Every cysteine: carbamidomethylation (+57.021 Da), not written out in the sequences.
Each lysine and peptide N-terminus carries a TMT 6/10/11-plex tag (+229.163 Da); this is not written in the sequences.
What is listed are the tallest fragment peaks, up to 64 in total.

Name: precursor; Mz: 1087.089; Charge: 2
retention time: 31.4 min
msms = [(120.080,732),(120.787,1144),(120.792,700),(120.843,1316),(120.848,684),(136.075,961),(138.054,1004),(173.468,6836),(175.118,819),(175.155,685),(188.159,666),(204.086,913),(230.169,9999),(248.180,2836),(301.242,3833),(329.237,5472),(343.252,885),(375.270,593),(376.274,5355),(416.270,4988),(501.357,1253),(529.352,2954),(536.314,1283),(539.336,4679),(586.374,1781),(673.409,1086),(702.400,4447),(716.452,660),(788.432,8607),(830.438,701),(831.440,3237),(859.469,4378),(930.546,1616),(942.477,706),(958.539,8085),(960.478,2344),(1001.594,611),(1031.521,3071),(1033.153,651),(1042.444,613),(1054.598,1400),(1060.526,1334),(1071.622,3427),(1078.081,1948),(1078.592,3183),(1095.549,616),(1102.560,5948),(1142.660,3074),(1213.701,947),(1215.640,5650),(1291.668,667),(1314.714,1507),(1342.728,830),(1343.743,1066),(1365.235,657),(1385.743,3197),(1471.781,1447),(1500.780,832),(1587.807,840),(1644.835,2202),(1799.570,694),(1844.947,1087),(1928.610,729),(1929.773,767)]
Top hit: VSIGSDAVIAAEEYYK - 99%
Mods: only the fixed ones
Calculated mass: 2172.1720 Da
Intensity explained: 78%
Bonds covered: 15 of 15
Source protein: Imidazole glycerol phosphate synthase hisHF (CTHT_0040360, G0S9Y8)
Position in protein: 359-374
Protein's organism: Chaetomium thermophilum
Peak labels: 136.075 is imm. Y; 230.169 is tag ion; 301.242 is a1; 329.237 is b1; 376.274 is y1; 416.270 is b2; 501.357 is a3; 529.352 is b3; 539.336 is y2; 586.374 is b4; 673.409 is b5; 702.400 is y3; 788.432 is b6; 831.440 is y4; 859.469 is b7; 930.546 is a8; 942.477 is y5-H2O; 958.539 is b8; 960.478 is y5; 1031.521 is y6; 1071.622 is b9; 1078.081 is p-H2O^2; 1078.592 is p-NH3^2; 1102.560 is y7; 1142.660 is b10; 1213.701 is b11; 1215.640 is y8; 1314.714 is y9; 1342.728 is b12; 1385.743 is y10; 1471.781 is b13; 1500.780 is y11; 1587.807 is y12; 1644.835 is y13; 1844.947 is y15

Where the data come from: Sample: Thermochaetoides thermophila. Recorded for this sample: strain: CGMCC 3.17990; material: mycelium; medium: CCM medium; time: 3 days growth; temperature: 30, 50 and 55 °C mixed in one TMT set; fraction: 14. Cleavage enzyme: trypsin. Instrument: Q Exactive Plus (fragmentation by HCD).